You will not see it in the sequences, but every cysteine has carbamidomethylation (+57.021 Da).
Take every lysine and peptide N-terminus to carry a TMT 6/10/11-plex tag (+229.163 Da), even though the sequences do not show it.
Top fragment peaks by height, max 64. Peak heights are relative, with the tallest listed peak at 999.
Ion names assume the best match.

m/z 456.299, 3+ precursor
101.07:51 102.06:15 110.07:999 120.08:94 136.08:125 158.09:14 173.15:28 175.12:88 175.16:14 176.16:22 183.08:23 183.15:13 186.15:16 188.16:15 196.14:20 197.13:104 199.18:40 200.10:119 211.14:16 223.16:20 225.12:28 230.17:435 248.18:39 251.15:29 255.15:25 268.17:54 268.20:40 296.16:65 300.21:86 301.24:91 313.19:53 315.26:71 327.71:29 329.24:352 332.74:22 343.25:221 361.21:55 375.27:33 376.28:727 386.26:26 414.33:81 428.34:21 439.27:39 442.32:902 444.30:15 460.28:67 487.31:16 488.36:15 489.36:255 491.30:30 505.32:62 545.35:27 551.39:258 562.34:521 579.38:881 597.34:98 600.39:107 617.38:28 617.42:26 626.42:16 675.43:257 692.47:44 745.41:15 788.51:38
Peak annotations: {"imm(E)": 102.06, "imm(H)": 110.07, "internal IH-CO": 223.16, "intact tag": 230.17, "internal IH": 251.15, "a1": 301.24, "b1": 329.24, "y1": 376.28, "a2": 414.33, "b2": 442.32, "y2-H2O": 487.31, "y2": 505.32, "a3": 551.39, "y3": 562.34, "b3": 579.38, "y4": 675.43, "b4": 692.47, "y5": 788.51}
Putative peptide: VIHLLGEK
Reliability: 99%
Next best: nothing close
Formula: C58[13C]8H113N13[15N]2O15
Calculated monoisotopic mass: 1365.8750 Da
Matched intensity: 70%
Cleavages seen: 7 of 7
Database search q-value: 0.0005
Precursor neutral mass: 1365.875 Da

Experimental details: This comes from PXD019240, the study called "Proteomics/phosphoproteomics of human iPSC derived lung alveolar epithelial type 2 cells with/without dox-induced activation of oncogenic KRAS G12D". The sample originates from Homo sapiens. The sample: strain: iPSC line with NKX2-1 GFP and SFTPC tdTomato reporters; material: iPSC-derived alveolar epithelial type 2 cells; genotype: doxycycline-inducible KRAS G12D in AAVS1; extract: whole proteome; tmt mix: doxycycline vs vehicle. For digestion, trypsin was used. Spectra were acquired on Q Exactive HF-X. Processing: isotope clusters collapsed and converted to charge 1; other peaks left as measured.